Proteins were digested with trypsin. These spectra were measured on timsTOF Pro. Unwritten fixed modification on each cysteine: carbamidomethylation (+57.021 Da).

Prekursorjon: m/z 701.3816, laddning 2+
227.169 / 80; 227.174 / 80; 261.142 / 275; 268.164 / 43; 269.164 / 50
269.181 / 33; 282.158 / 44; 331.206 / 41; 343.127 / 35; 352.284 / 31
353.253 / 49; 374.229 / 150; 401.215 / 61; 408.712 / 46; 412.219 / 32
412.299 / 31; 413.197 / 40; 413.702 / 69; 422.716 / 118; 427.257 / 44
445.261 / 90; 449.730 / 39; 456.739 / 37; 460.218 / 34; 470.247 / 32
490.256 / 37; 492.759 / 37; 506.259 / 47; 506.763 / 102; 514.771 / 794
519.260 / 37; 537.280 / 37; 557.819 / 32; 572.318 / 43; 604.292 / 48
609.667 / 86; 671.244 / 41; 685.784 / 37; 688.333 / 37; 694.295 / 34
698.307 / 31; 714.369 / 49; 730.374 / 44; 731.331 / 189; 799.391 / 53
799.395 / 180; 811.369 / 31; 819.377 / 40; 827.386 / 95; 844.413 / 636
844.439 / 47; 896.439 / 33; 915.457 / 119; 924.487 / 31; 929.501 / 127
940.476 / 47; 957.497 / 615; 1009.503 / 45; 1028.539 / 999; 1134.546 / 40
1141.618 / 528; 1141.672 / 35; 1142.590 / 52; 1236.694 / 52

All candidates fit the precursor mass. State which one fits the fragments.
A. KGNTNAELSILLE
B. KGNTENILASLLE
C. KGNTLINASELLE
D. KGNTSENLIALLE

Candidate D: KGNTSENLIALLE. Counting the matched b and y ions gives 7 for A, 6 for B, 6 for C and 11 for D.

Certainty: 99%
Ions assigned:
internal LI: 227.174
y2: 261.142
b3-18: 282.158
y3: 374.229
b4: 401.215
b8-18^2: 413.702
b8^2: 422.716
y4-18: 427.257
y4: 445.261
b9-18^2: 470.247
b10-17^2: 506.259
b10^2: 514.771
b7: 731.331
b8-17: 827.386
b8: 844.413
a9: 929.501
b9-17: 940.476
b9: 957.497
b10: 1028.539
b11: 1141.618
b12-18: 1236.694